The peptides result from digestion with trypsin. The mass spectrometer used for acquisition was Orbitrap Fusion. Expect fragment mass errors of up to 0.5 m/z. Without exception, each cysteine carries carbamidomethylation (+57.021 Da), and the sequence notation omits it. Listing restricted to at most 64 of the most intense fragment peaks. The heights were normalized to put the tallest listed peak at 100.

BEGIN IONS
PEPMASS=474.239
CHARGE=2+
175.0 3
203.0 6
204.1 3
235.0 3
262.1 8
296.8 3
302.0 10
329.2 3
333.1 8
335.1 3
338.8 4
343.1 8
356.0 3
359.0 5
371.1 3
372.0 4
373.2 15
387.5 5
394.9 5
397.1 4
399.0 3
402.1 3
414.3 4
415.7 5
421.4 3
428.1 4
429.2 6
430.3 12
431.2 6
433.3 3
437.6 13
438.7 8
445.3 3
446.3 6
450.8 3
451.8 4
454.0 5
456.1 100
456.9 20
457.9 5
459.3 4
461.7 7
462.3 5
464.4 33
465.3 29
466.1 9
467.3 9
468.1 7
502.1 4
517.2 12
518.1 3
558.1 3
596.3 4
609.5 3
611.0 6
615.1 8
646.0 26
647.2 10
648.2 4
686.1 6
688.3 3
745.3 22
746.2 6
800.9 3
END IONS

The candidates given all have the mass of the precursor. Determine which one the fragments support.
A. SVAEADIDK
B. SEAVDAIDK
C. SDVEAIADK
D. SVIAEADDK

C fits best.

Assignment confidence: 99%
Assigned peaks: {"a2+": 175.0, "b2+": 203.0, "y2+": 262.1, "b3+": 302.0, "y3+": 333.1, "y7++": 373.2, "y4+": 446.3, "b5+": 502.1, "y5+": 517.2, "y5+ iso1": 518.1, "b6+": 615.1, "y7+": 745.3, "y7+ iso1": 746.2}